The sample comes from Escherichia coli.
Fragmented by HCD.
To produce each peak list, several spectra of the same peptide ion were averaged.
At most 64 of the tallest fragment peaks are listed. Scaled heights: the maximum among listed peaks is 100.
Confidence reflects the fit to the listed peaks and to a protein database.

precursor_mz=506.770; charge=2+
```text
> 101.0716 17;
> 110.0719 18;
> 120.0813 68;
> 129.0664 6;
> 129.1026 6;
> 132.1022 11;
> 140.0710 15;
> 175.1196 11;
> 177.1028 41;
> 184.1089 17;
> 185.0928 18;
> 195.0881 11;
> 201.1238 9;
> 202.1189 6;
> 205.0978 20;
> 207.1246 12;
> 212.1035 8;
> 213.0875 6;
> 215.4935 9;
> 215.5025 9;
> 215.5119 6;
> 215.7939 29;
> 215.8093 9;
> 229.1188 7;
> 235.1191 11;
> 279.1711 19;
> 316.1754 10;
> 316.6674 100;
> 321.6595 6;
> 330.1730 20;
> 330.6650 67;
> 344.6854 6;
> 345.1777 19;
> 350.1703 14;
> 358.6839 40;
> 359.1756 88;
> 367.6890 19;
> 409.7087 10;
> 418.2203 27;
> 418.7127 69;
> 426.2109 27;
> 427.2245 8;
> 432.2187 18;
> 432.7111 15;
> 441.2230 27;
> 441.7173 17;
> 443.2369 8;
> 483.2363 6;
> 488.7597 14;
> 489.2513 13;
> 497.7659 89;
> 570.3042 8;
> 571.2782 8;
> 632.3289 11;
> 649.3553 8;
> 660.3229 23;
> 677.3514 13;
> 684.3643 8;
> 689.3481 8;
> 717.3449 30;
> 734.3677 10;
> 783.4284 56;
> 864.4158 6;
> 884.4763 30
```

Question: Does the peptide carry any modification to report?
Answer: No.

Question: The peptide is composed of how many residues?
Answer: Number of residues: 9.

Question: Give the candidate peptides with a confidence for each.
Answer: QTGRPHGFL [very high]

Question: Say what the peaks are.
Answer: 101.07 (a1), 110.07 (immonium H), 120.08 (immonium F), 132.10 (y1), 177.10 (internal-GF-CO), 195.09 (internal-HG), 202.12 (a2), 205.10 (internal-GF), 207.12 (internal-PH-CO), 212.10 (b2-H2O), 213.09 (b2-NH3), 235.12 (internal-PH), 279.17 (y2), 330.17 (b6-H2O 2+), 330.67 (b6-NH3 2+), 358.68 (b7-H2O 2+), 359.18 (b7-NH3 2+), 367.69 (b7 2+), 426.21 (b4-NH3), 432.22 (b8-H2O 2+), 432.71 (b8-NH3 2+), 441.22 (b8 2+), 441.72 (b8 2+ M+1), 443.24 (b4), 497.77 (p-H2O 2+), 570.30 (y5), 649.36 (a6), 660.32 (b6-NH3), 677.35 (b6), 717.34 (b7-NH3), 734.37 (b7), 783.43 (y7), 864.42 (b8-NH3), 884.48 (y8)

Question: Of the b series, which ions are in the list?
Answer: b4, b6, b7 and b8.

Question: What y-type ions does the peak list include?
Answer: y1, y2, y5, y7 and y8.

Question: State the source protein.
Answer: Small ribosomal subunit protein uS14 (rpsN, P0AG59), residues 66 to 74.

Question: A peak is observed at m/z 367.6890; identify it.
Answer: m/z 367.6890 corresponds to b7 2+, i.e. the first 7 residues (QTGRPHG), charge 2+.